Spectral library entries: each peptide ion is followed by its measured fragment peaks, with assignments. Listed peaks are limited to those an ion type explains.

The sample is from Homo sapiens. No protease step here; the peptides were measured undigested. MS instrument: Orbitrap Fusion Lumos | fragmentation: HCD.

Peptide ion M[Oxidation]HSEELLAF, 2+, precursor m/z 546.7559
110.071=3 (Imm-H)
120.081=35 (Imm-F)
157.134=5 (int LA-CO)
166.086=81 (y1)
185.129=3 (int LA)
199.181=2 (int LL-CO)
215.139=2 (int EL-CO)
221.104=3 (b2-CH4SO)
227.175=2 (int LL)
237.124=39 (y2)
243.134=2 (int EL)
285.102=10 (b2)
372.133=2 (b3)
372.156=5 (b6(2+))
428.697=4 (b7(2+))
501.179=4 (b4)
566.222=2 (b5-CH4SO)
612.210=2 (b5-H2O)
630.219=31 (b5)
679.304=8 (b6-CH4SO)
715.310=9 (a6)
725.294=9 (b6-H2O)
743.304=100 (b6)
792.389=10 (b7-CH4SO)
828.391=10 (a7)
838.378=5 (b7-H2O)
856.388=53 (b7)
863.429=7 (b8-CH4SO)
909.413=2 (b8-H2O)
927.423=18 (b8)
Match probability: 99%

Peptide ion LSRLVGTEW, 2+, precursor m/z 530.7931
159.092=20 (Imm-W)
173.128=29 (a2)
201.123=9 (b2)
205.097=48 (y1)
316.129=24 (y2-H2O)
334.140=4 (y2)
470.308=6 (b4)
541.382=9 (a5)
569.377=22 (b5)
626.398=9 (b6)
699.453=9 (a7)
709.436=16 (b7-H2O)
727.447=21 (b7)
828.495=34 (a8)
838.479=9 (b8-H2O)
856.489=100 (b8)
Match probability: 99%